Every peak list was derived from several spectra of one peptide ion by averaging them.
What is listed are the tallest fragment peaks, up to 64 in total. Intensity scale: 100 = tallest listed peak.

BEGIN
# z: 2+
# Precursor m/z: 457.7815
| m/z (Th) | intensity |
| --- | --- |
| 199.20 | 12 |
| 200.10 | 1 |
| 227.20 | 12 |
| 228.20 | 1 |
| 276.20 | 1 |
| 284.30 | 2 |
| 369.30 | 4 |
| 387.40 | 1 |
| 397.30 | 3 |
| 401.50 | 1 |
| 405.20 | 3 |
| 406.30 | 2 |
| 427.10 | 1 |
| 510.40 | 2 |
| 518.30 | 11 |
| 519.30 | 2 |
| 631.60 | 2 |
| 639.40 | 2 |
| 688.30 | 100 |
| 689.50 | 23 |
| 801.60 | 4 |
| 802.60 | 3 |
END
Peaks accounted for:
ion	m/z
y2 +EK	276.20
y3 +E	405.20
y4 +L	518.30
y6 +GL	688.30
y7 +L	801.60
b2 +LL	227.20
b3 +G	284.30
b4 +L	397.30
b5 +L	510.40
b6 +E	639.40
a2	199.20
a4	369.30
y4 iso1	519.30
Hits:
#1 LLGLLEEK (near certain, 99%)
Molecular formula: C42H75N9O13
Share of listed intensity explained: 82%
From protein: UPF0652 protein C16A11.03c (SPCC16A11.03c, Q9USN2)
Residues: 158-165

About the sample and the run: The sample comes from Schizosaccharomyces pombe. The spectra were recorded with CID fragmentation. Fragment masses are of low resolution, good to about 0.5 m/z.